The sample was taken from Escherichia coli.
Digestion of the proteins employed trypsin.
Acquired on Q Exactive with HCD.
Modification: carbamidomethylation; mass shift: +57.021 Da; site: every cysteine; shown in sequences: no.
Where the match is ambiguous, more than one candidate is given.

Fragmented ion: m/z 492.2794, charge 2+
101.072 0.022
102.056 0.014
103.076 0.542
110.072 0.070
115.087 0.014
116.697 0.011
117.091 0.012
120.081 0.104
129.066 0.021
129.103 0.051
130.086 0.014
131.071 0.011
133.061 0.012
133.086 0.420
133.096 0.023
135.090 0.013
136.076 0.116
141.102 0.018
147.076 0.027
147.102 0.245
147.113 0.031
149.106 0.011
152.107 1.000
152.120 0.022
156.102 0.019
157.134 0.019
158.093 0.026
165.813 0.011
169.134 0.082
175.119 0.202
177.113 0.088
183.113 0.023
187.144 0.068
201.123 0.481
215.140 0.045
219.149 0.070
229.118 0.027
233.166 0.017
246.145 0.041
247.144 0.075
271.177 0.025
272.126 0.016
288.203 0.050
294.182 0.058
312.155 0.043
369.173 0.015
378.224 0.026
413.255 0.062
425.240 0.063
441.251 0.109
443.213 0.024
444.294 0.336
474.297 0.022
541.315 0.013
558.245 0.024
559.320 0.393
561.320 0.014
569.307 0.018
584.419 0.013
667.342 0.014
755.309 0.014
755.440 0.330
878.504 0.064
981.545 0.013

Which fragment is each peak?
m/z 175.119: y1 +R
m/z 288.203: y2 +I
m/z 444.294: y4 +GV
m/z 559.320: y5 +D
m/z 755.440: y6 +K(+68.03)
m/z 378.224: y6++
m/z 229.118: b2 +DL
m/z 425.240: b3 +K(+68.03)
m/z 158.093: y1-NH3
m/z 271.177: y2-NH3
m/z 541.315: y5-H2O
m/z 201.123: a2
m/z 272.126: internal DGV

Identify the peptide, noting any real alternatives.
DLK(+68.03)DGVIR (confident)

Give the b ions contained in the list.
b2 and b3.

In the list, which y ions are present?
y1, y2, y4, y5 and y6.